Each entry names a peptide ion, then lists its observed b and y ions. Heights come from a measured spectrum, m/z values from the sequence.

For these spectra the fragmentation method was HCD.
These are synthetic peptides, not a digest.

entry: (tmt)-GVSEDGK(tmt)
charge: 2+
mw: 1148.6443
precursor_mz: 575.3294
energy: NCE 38
ions:
  - [287.192, 15, "b(1)"]
  - [376.276, 9, "y(1)"]
  - [386.260, 24, "b(2)"]
  - [433.297, 100, "y(2)"]
  - [473.292, 8, "b(3)"]
  - [548.324, 15, "y(3)"]
  - [602.335, 13, "b(4)"]
  - [677.367, 10, "y(4)"]
  - [717.362, 71, "b(5)"]
  - [764.399, 31, "y(5)"]
  - [863.467, 8, "y(6)"]

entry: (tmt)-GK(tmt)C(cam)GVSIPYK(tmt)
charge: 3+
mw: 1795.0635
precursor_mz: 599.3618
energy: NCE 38
ions:
  - [287.192, 1, "b(1)"]
  - [318.700, 14, "y(3)(2+)"]
  - [322.728, 2, "b(2)(2+)"]
  - [376.276, 29, "y(1)"]
  - [402.744, 3, "b(3)(2+)"]
  - [431.254, 14, "b(4)(2+)"]
  - [480.789, 29, "b(5)(2+)"]
  - [524.305, 99, "b(6)(2+)"]
  - [539.339, 17, "y(2)"]
  - [580.847, 41, "b(7)(2+)"]
  - [629.373, 2, "b(8)(2+)"]
  - [636.392, 100, "y(3)"]
  - [644.450, 1, "b(2)"]
  - [710.905, 2, "b(9)(2+)"]
  - [749.476, 6, "y(4)"]
  - [755.447, 1, "y(9)(2+)"]
  - [836.508, 9, "y(5)"]
  - [861.502, 1, "b(4)"]
  - [935.576, 1, "y(6)"]
  - [960.570, 3, "b(5)"]
  - [992.598, 2, "y(7)"]
  - [1047.602, 10, "b(6)"]
  - [1160.686, 5, "b(7)"]

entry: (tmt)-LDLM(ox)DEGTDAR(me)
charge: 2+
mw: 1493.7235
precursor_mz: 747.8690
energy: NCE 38
ions:
  - [189.135, 21, "y(1)"]
  - [260.172, 100, "y(2)"]
  - [343.254, 10, "b(1)"]
  - [375.199, 2, "y(3)"]
  - [458.281, 29, "b(2)"]
  - [533.268, 5, "y(5)"]
  - [571.365, 7, "b(3)"]
  - [662.310, 11, "y(6)"]
  - [718.401, 1, "b(4)"]
  - [777.337, 2, "y(7)"]
  - [833.428, 1, "b(5)"]
  - [1235.566, 2, "b(9)"]